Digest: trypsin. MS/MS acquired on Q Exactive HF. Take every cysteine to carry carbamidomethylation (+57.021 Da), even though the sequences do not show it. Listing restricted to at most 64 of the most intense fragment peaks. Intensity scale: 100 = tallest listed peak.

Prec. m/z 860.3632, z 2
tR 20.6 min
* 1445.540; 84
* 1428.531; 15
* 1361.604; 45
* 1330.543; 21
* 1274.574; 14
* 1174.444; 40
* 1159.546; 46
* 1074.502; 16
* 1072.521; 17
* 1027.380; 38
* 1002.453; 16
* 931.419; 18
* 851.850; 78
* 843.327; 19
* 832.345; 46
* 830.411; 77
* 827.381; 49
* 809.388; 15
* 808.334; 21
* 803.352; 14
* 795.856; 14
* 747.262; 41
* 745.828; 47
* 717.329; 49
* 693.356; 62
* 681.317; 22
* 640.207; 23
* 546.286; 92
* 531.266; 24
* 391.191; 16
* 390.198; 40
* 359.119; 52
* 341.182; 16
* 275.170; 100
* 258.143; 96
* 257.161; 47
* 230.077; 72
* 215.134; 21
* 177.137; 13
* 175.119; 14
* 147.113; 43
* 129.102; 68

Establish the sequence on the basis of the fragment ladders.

The precursor, m/z 860.3632 with charge state 2+, has neutral mass 1718.712 Da.

y series, reading in from the C-terminus, initial value water plus a proton (19.018):
y1 147.113: +128.095 = K
y2 275.170: +128.057 = Q
y3 390.198: +115.028 = D
y ion 546.286: +156.088 = a mass that would fit R, or G + V
y ion 693.356: +147.070 = F
y ion 830.411: +137.055 = H
y ion 1072.521: +242.110 = a mass that would fit E + L/I, or N + Q
y ion 1159.546: +87.025 = S
y ion 1274.574: +115.028 = D
y ion 1361.604: +87.030 = S
Subtract the last y ion from the whole peptide (MH+): 358.12 = an open gap

b ladder, starting at 1.007 for a proton, read from the N-terminus:
b2 230.077: +229.070 = a mass that would fit D + N
b3 359.119: +129.042 = E
b ion 1027.380: +668.261 = an open gap
b ion 1174.444: +147.064 = F

Putting the steps together: [229.070]ESDS[242.110]HF[156.088]DQK. This is not a full sequence.

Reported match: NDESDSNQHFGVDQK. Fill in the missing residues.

Gap 229.070 -> ND (229.070)
Gap 242.110 -> NQ (242.102)
Gap 156.088 -> GV (156.090)
Calculated mass 1718.713 Da; observed 1718.712 Da.

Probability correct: 99%
Fragment ions: y1 147.11 | y2 275.17 | y3 390.20 | y5 546.29 | y6 693.36 | y7 830.41 | y9 1072.52 | y10 1159.55 | y11 1274.57 | y12 1361.60 | y13^2+ 745.83 | b2 230.08 | b3 359.12 | b9 1027.38 | b10 1174.44 | b13 1445.54 | y1-18 129.10 | y2-18 257.16 | y2-17 258.14 | b13-17 1428.53 | precursor-17^2+ 851.85